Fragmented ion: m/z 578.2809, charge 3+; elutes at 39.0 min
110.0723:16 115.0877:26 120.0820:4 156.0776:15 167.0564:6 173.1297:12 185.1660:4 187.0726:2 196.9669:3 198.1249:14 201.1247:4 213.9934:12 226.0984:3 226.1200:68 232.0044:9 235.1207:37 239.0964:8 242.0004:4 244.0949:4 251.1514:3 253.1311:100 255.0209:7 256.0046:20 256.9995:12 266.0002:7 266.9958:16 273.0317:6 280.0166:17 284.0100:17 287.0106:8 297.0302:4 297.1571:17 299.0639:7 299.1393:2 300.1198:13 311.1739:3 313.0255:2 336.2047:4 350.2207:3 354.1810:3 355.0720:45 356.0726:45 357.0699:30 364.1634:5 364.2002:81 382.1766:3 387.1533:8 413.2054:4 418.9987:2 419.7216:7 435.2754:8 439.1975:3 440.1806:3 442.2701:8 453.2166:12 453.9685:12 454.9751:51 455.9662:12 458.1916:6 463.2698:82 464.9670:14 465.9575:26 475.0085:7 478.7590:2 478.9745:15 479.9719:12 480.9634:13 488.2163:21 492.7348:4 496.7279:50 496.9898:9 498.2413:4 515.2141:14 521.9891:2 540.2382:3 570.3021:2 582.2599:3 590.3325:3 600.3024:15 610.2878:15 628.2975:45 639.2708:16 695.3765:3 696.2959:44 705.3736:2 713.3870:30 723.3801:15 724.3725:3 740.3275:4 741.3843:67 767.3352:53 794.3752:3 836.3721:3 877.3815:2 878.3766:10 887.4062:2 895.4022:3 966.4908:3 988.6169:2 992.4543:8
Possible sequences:
1) LPSDSAGIPQAGGEAEPH, high
Mods: none | Matched intensity: 44% | Source protein: Zinc finger and BTB domain-containing protein 18 (ZBTB18, Q99592) | Residues the ladder does not order: L1-D4, S5-G7
Explained peaks:
| m/z | ion |
|---|---|
| 110.0723 | imm. H |
| 156.0776 | y1 |
| 235.1207 | y2-H2O |
| 244.0949 | int(GGE) |
| 253.1311 | y2 |
| 297.1571 | int(PQA) |
| 300.1198 | int(PSD) |
| 354.1810 | int(PQAG) |
| 364.1634 | y3-H2O |
| 382.1766 | y3 |
| 387.1533 | int(PSDS) |
| 413.2054 | b4 |
| 439.1975 | y9-H2O²⁺ |
| 453.2166 | y4 |
| 458.1916 | int(PSDSA) |
| 488.2163 | y10-NH3²⁺ |
| 496.7279 | y10²⁺ |
| 515.2141 | int(PSDSAG) |
| 582.2599 | y5 |
| 600.3024 | a7 |
| 610.2878 | b7-H2O |
| 628.2975 | b7 |
| 639.2708 | y6 |
| 696.2959 | y7 |
| 713.3870 | a8 |
| 723.3801 | b8-H2O |
| 741.3843 | b8 |
| 767.3352 | y8 |
| 877.3815 | y9-H2O |
| 878.3766 | y9-NH3 |
| 895.4022 | y9 |
| 966.4908 | b10 |
| 992.4543 | y10 |

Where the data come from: Sample source (organism): Homo sapiens. Fragmentation = HCD.